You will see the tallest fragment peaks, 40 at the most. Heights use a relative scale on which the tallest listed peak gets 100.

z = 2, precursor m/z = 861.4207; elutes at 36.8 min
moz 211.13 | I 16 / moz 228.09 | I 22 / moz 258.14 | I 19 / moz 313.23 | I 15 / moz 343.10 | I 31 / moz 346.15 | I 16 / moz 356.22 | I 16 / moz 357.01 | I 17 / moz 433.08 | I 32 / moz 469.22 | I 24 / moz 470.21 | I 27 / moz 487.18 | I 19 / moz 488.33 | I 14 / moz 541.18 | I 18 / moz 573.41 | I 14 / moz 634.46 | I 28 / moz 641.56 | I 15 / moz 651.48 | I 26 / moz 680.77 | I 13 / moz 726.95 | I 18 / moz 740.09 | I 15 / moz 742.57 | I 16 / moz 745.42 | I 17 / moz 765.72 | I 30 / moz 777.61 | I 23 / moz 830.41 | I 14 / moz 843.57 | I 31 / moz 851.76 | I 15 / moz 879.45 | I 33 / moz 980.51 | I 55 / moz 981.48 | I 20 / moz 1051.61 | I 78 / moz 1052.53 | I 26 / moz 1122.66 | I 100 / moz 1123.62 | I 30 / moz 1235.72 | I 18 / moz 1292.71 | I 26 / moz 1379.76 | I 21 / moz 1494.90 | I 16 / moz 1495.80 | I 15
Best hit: INDSGLAATDLW(diox)SAQK
Probability: 0.90
Alternatives: none found
Modifications: dioxidation on W12
Elemental formula: C73H116N20O28
Theoretical neutral mass: 1720.8268 Da
Share of listed intensity explained: 74%
Cleavages seen: 11 of 15
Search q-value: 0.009
From protein: Major tropism determinant N-terminal domain-containing protein (Ccel_1095, B8HZV4)
Protein positions: 151-166
Measured neutral mass: 1720.827 Da
Residues whose order the peaks leave open: I1-N2, D10-L11, A14-K16
What each peak is:
y3: 346.15
y4: 433.08
y5: 651.48
y7: 879.45
y8: 980.51
y9: 1051.61
y10: 1122.66
y11: 1235.72
y12: 1292.71
y13: 1379.76
y14: 1494.90
b2: 228.09
b3: 343.10
b5: 487.18
b8: 742.57
b9: 843.57
y2-NH3: 258.14
y5-NH3: 634.46
b2-NH3: 211.13
b5-H2O: 469.22
b5-NH3: 470.21
y8 isotope: 981.48
y9 isotope: 1052.53
y10 isotope: 1123.62
y14 isotope: 1495.80

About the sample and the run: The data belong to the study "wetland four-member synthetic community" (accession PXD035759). A four-species synthetic wetland community (cellulolytic fermenter, sulfate reducer, hydrogenotrophic and acetoclastic methanogens) was grown on cellulose for 7 days, with or without daily sulfate addition, to study cross-feeding and the response to sulfate intrusion. Peptides were generated by digestion with trypsin. Spectra were acquired by HCD fragmentation; the instrument was LTQ Orbitrap Elite. Fragments were measured at unit resolution, so match them within 0.5 m/z.